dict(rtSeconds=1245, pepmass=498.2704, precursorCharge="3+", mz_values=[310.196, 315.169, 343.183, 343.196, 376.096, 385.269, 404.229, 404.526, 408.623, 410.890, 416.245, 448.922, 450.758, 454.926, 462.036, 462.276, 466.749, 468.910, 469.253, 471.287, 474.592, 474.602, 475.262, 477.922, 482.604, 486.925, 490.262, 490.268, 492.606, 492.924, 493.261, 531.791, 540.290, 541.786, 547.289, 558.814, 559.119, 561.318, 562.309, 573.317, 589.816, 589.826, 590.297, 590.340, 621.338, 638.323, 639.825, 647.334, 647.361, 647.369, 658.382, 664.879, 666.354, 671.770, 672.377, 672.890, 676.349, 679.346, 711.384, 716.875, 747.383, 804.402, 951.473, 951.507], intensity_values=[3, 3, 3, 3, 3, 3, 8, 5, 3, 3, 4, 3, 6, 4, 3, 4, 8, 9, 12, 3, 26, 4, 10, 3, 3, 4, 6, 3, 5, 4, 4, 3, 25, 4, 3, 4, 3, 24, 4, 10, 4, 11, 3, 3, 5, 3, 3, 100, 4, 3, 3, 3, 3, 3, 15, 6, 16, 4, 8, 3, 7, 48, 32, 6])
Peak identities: y5 561.318 | y6 +D 676.349 | y7 +A 747.383 | y8 +G 804.402 | y9 +F 951.473 | y10(2+) +K 540.290 | y11(2+) +V 589.826 | y12(2+) +D 647.334 | y13(2+) +K 711.384 | y13(3+) 474.592 | b3 +AKD 315.169 | b9(2+) 466.749 | b13(2+) 672.377 | y12-H2O(2+) 638.323 | b10-H2O(2+) 493.261 | KDV internal 343.196 | KFGA internal 404.229 | DVKF internal 490.268
Suggested sequence: AKDVKFGADARALM
Probability: 99%
Other contenders: none found
Modified residues: none
Molecular formula: C65H109N19O19S
Calculated monoisotopic mass: 1491.7868 Da
Matched intensity: 64%
Cleavages seen: 10 of 13
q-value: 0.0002
From protein: 60 kDa heat shock protein, mitochondrial (Hspd1, P63038)
Species: Mus musculus
Neutral mass: 1491.789 Da
Residues whose order the peaks leave open: A10-L13

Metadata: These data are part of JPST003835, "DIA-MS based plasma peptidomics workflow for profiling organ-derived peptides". This sample is of Mus musculus origin. Recorded for this sample: material: liver; extract: endogenous peptide extract. Protease digestion: not performed. Recorded on timsTOF HT.